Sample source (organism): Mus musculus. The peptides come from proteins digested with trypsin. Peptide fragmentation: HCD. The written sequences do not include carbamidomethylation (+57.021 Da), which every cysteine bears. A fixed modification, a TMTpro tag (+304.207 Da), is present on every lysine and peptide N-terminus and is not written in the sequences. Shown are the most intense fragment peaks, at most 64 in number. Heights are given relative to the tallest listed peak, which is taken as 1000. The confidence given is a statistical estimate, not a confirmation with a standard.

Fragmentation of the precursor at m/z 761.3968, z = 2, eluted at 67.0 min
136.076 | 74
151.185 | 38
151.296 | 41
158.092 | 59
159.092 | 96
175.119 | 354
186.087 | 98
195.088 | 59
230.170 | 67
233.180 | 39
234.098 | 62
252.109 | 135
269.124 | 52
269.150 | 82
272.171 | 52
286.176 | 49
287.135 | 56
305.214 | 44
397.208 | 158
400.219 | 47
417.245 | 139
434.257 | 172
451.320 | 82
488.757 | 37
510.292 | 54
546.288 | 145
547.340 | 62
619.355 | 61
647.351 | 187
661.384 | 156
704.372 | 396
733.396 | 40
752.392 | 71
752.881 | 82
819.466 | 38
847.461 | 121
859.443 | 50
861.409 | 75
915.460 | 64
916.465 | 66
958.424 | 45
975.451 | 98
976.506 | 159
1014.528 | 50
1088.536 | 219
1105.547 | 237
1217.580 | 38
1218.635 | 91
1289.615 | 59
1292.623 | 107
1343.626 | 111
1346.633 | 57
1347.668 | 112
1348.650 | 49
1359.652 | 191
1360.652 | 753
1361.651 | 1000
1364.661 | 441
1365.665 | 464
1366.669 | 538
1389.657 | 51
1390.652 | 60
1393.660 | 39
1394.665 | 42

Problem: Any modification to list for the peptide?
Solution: No, there is none to report.

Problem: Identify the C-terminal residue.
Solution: Arginine, i.e. R.

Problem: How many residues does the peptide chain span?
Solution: 9 amino acid residues.

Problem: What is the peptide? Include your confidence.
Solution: EINWEELER (99%)

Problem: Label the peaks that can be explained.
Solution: y1-NH3 (158.092), immonium W (159.092), y1 (175.119), y2-NH3 (287.135), intact tag (305.214), y3-NH3 (400.219), y3 (417.245), b1 (434.257), y4 (546.288), b2 (547.340), b3 (661.384), precursor-H2O++ (752.392), precursor-NH3++ (752.881), a4 (819.466), b4 (847.461), y6 (861.409), y7-NH3 (958.424), y7 (975.451), b5 (976.506), y8 (1088.536), b6 (1105.547), b7 (1218.635), b8 (1347.668)

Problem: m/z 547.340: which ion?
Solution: That peak, m/z 547.340, is b2: the first 2 residues (EI), charge 1+.

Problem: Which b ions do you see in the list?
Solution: b1, b2, b3, b4, b5, b6, b7 and b8.